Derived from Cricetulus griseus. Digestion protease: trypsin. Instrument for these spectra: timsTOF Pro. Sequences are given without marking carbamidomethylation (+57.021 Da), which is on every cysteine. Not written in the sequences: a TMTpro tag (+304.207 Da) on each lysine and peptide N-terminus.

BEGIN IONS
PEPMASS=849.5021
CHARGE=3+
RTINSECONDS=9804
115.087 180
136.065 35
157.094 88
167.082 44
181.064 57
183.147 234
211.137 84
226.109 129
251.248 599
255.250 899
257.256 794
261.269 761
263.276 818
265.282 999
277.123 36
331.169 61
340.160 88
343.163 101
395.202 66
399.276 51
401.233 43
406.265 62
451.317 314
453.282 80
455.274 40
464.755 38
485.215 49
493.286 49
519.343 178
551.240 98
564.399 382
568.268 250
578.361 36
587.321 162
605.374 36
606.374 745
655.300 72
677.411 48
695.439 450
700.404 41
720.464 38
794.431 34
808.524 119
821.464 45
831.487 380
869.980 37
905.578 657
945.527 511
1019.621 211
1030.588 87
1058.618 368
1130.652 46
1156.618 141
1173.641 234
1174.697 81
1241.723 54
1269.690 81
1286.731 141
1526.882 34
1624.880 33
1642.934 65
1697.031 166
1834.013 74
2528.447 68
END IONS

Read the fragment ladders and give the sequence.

A precursor at m/z 849.5021 with charge 3+ means a neutral mass of 2545.484 Da.

y series (read from the C-terminus; start 19.018, water plus a proton):
y1 451.317: +432.299 = K(+304.21)
y2 564.399: +113.082 = L/I
y3 695.439: +131.040 = M
y4 808.524: +113.085 = L/I
y5 905.578: +97.054 = P
y6 1019.621: +114.043 = N
From the last y ion to the whole peptide (MH+): 1526.87 = a stretch that the mass alone does not identify

b ladder, starting at 1.007 for a proton, read from the N-terminus:
b1 406.265: +405.258 = T with the terminal +304.21
b2 519.343: +113.078 = L/I
b3 606.374: +87.031 = S
b5 831.487: +225.113 = a gap, perhaps P + Q
b6 945.527: +114.040 = N
b7 1058.618: +113.091 = L/I
b8 1173.641: +115.023 = D
b9 1286.731: +113.090 = L/I

From b 1286.731, y 1019.621 and the neutral mass: 241.15 = a gap, perhaps L/I + Q

Sequence with mass gaps: TLS[225.113]NLDL[241.15]NPLMLK. Leu and Ile weigh the same, so both are written L.

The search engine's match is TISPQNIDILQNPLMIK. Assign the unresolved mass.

The gap of 225.113 is PQ, calculated 225.111.
The gap of 241.15 is LQ, calculated 241.143.
The whole peptide comes to 2545.480 Da, against 2545.484 measured.

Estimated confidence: 0.99
What each peak is:
mz,ion
340.160,internal PQN
406.265,b1
451.317,y1
519.343,b2
564.399,y2
568.268,internal PQNID
606.374,b3
695.439,y3
808.524,y4
831.487,b5
905.578,y5
945.527,b6
1019.621,y6
1058.618,b7
1130.652,y7-NH3
1156.618,b8-NH3
1173.641,b8
1269.690,b9-NH3
1286.731,b9
1624.880,b12-NH3
1834.013,b14-H2O